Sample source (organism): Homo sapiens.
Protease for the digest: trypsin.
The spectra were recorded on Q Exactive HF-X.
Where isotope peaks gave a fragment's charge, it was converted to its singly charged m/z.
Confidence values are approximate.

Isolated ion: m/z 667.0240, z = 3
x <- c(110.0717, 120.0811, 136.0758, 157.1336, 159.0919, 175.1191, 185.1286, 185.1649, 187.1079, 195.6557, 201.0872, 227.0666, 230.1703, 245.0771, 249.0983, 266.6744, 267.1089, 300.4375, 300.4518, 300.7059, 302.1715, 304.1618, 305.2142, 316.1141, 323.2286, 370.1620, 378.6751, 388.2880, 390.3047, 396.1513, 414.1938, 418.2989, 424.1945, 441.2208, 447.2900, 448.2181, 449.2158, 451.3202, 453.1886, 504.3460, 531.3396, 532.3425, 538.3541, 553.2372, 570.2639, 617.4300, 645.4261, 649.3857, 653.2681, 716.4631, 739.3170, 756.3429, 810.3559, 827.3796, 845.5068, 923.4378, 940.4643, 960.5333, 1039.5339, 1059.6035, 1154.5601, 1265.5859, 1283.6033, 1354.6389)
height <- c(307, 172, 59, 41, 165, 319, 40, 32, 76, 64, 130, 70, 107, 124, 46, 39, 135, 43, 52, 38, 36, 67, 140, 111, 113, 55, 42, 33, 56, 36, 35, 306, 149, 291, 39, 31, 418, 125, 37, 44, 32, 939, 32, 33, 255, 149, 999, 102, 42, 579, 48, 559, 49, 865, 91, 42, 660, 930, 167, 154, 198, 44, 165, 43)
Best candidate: (tmtpro)-INLAEDVLAWEHER
Est. probability: 0.99
Next best: none in contention
Theoretical neutral mass: 1998.0495 Da
Matched intensity: 85%
Bonds covered: 13 of 13
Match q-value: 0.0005
Protein's organism: Homo sapiens
Peak labels: imm(H) (110.07); internal LA-CO (157.13); imm(W) (159.09); y1 (175.12); internal LA (185.13); internal AE (201.09); internal ED-H2O (227.07); internal ED (245.08); internal EH-H2O (249.10); internal EH (267.11); y2 (304.16); intact tag (305.21); internal AED (316.11); y5-NH3^2+ (370.16); y5^2+ (378.68); a1 (390.30); internal EHE (396.15); y6^2+ (414.19); b1 (418.30); y3-NH3 (424.19); y3 (441.22); internal WEH (453.19); a2 (504.35); b2 (532.34); y4-NH3 (553.24); y4 (570.26); a3 (617.43); b3 (645.43); b4 (716.46); y5-NH3 (739.32); y5 (756.34); y6-NH3 (810.36); y6 (827.38); b5 (845.51); y7-NH3 (923.44); y7 (940.46); b6 (960.53); y8 (1039.53); b7 (1059.60); y9 (1154.56); y10-H2O (1265.59); y10 (1283.60); y11 (1354.64)